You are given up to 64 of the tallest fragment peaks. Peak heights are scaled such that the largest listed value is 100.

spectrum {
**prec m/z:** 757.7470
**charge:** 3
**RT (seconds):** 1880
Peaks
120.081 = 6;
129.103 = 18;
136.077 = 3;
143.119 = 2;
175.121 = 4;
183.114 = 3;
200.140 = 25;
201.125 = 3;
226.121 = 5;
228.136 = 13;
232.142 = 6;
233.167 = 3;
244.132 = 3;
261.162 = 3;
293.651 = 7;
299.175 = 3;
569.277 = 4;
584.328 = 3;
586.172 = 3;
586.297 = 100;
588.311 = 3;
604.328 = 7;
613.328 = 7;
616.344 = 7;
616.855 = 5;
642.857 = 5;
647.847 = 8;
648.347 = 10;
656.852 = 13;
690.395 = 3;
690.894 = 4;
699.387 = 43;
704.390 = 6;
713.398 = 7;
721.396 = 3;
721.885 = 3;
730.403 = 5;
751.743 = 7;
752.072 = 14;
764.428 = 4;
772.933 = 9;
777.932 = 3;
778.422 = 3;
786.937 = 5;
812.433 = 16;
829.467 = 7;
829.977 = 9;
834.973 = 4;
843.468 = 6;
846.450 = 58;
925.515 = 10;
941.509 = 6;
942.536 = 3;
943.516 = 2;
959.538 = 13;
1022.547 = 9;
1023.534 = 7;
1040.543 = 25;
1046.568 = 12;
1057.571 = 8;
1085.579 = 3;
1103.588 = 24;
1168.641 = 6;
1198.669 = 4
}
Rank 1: NLAERLDLDKGSIFIPQEGR (99%)
Monoisotopic mass: 2270.2019 Da
Error: +7.6 ppm
Explained intensity: 82%
Cleavages seen: 14 of 19
Source protein: FAD-binding oxidoreductase (C3Y92_05360, A0A4P6HLB4)
Ion assignments:
120.081: imm(F)
175.121: y1
183.114: int. SI-H2O
200.140: a2
201.125: int. SI
226.121: int. PQ
228.136: b2
232.142: y2
233.167: int. IF-CO
244.132: int. DK
261.162: int. IF
293.651: y5²⁺
299.175: b3
569.277: y5-NH3
584.328: b5
586.297: y5
604.328: b11-H2O²⁺
613.328: b11²⁺
616.344: y11²⁺
647.847: b12-H2O²⁺
648.347: b12-NH3²⁺
656.852: b12²⁺
699.387: y6
704.390: b13-H2O²⁺
713.398: b13²⁺
721.396: y13-H2O²⁺
721.885: y13-NH3²⁺
730.403: y13²⁺
751.743: p-H2O³⁺
752.072: p-NH3³⁺
777.932: b14-H2O²⁺
778.422: b14-NH3²⁺
786.937: b14²⁺
812.433: b7
843.468: b15²⁺
846.450: y7
925.515: b8
959.538: y8
1022.547: y18²⁺
1040.543: b9
1046.568: y9
1085.579: y10-H2O
1103.588: y10
1168.641: b10

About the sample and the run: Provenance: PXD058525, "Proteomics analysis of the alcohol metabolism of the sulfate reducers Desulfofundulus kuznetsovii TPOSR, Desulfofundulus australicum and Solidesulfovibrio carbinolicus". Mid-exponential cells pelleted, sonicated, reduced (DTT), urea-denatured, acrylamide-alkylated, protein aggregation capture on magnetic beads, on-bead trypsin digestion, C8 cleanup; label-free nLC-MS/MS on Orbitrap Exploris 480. Recorded for this sample: material: cells; genotype: wild type; treatment: electron donor: methanol; dose: 20 mM; medium: sulfate basal medium with cobalt and vitamin B12; time: mid-exponential phase. The digest was prepared with trypsin. Instrument used: Orbitrap Exploris 480. Fragmentation used: HCD.